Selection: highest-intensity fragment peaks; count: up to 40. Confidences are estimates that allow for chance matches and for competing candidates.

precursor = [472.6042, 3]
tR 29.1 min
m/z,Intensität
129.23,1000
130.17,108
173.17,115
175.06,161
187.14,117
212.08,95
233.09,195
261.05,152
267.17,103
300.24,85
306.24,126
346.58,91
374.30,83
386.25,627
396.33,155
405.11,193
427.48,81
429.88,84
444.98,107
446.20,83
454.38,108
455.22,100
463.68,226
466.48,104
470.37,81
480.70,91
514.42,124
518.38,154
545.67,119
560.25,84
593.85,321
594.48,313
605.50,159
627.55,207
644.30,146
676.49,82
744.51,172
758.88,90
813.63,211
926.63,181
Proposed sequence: KTPYIADLKPGGR
Posterior probability: 99%
PTMs: none
Chemical formula: C64H106N18O18
Theoretical neutral mass: 1414.7932 Da
Mass error: -1.7 ppm
Intensity explained: 31%
Bond coverage: 9 of 12
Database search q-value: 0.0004
Taxon: Methylorubrum extorquens
Stretches of unproven order: A6-D7, P10-G12
Peak labels: 175.06 [y1], 386.25 [y4], 514.42 [y5], 545.67 [y10^2], 593.85 [y11^2], 627.55 [y6], 644.30 [y12^2], 813.63 [y8], 926.63 [y9]

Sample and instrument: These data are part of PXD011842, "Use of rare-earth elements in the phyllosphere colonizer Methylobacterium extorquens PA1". Organism of origin: Methylorubrum extorquens PA1. The sample: strain: PA1; material: bacterial cells. The protein sample was treated with trypsin for digestion. MS instrument: Orbitrap Fusion | fragmentation: HCD. Expect fragment mass errors of up to 0.5 m/z.